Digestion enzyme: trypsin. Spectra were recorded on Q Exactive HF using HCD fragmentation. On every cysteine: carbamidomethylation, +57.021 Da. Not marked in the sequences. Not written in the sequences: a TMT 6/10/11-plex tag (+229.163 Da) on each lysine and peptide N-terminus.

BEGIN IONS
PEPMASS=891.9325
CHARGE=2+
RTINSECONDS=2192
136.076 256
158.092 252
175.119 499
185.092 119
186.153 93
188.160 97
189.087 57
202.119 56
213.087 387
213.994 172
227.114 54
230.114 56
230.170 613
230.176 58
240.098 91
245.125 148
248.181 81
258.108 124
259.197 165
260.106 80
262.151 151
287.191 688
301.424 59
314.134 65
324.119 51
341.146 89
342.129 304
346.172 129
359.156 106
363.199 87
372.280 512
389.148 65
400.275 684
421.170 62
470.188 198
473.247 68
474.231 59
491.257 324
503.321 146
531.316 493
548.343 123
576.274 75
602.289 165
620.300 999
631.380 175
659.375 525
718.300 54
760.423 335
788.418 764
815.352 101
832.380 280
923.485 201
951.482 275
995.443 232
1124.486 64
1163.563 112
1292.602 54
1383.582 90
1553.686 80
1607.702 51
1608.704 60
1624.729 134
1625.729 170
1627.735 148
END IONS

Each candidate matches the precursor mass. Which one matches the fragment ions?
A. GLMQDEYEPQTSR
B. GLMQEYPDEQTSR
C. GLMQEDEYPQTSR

Which one? B, GLMQEYPDEQTSR. Compare the matched b and y ions: 11 for A, 17 for B and 13 for C.

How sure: 99%
Identified fragments: 175.119 is y1, 262.151 is y2, 363.199 is y3, 491.257 is y4, 620.300 is y5, 832.380 is y7, 995.443 is y8, 1124.486 is y9, 1383.582 is y11, 287.191 is b1, 400.275 is b2, 531.316 is b3, 659.375 is b4, 788.418 is b5, 951.482 is b6, 1163.563 is b8, 1292.602 is b9, 158.092 is y1-NH3, 245.125 is y2-NH3, 346.172 is y3-NH3, 473.247 is y4-H2O, 474.231 is y4-NH3, 602.289 is y5-H2O, 718.300 is y6-NH3, 815.352 is y7-NH3, 259.197 is a1, 372.280 is a2, 503.321 is a3, 631.380 is a4, 760.423 is a5, 923.485 is a6, 185.092 is internal PD-CO, 189.087 is internal TS, 202.119 is internal QT-CO, 213.087 is internal PD, 230.114 is internal QT, 240.098 is internal QE-H2O, 258.108 is internal QE, 260.106 is internal MQ, 324.119 is internal PDE-H2O, 341.146 is internal EQT-H2O, 342.129 is internal PDE, 359.156 is internal EQT, 389.148 is internal MQE, 421.170 is internal QEY, 470.188 is internal PDEQ, 136.076 is Y immonium, 230.170 is intact tag